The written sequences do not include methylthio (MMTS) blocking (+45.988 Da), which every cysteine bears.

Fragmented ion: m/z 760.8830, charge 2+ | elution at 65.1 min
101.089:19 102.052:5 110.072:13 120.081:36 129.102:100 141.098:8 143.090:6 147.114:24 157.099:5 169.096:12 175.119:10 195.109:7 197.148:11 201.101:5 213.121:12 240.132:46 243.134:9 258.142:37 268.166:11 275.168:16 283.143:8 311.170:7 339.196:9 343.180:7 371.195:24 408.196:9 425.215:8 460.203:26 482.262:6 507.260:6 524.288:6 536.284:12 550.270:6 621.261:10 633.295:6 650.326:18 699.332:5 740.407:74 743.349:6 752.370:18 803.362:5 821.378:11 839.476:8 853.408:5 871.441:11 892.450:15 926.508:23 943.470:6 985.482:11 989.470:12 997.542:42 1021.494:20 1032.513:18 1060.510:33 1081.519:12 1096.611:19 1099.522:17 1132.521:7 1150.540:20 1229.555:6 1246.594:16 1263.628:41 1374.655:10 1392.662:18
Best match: KELEEELNNFQK (high)
Modified residues: none
Theoretical neutral mass: 1519.7518 Da
Precursor error: -0.3 ppm
Share of listed intensity explained: 51%
Cleavages seen: 10 of 11
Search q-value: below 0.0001
Protein's organism: Gallus gallus
Residues whose order the peaks leave open: E6-L7
Labelled peaks: 147.114 [y(1)+ +K], 275.168 [y(2)+ +Q], 536.284 [y(4)+ +NF], 650.326 [y(5)+ +N], 892.450 [y(7)+ +EL], 1021.494 [y(8)+ +E], 1150.540 [y(9)+ +E], 1263.628 [y(10)+ +L], 1392.662 [y(11)+ +E], 258.142 [b(2)+ +KE], 871.441 [b(7)+], 985.482 [b(8)+ +N], 1099.522 [b(9)+ +N], 550.270 [b(9)++], 1246.594 [b(10)+ +F], 1374.655 [b(11)+ +Q], 129.102 [y(1)-H2O+], 633.295 [y(5)-NH3+], 1132.521 [y(9)-H2O+], 240.132 [b(2)-H2O+], 482.262 [b(4)-H2O+], 1081.519 [b(9)-H2O+], 1229.555 [b(10)-NH3+], 752.370 [precursor-NH3++], 243.134 [internal EL], 120.081 [F immonium]
Probably mixed in: AANPAVASVPGSPGLGR, charge 2, m/z 760.91; its peaks: 175.119 [y(1)+], 425.215 [b(5)+], 740.407 [y(8)+], 839.476 [y(9)+], 926.508 [y(10)+], 997.542 [y(11)+], 1096.611 [y(12)+]

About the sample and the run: Sample origin: Gallus gallus. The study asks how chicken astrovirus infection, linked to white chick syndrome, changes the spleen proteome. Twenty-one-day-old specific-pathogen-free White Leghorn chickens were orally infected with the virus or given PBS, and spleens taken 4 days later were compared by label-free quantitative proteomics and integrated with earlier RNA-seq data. Recorded for this sample: strain: specific-pathogen-free White Leghorn; material: spleen; time: 4 days post-infection. The peptides result from digestion with trypsin. The instrument in this experiment was Q Exactive.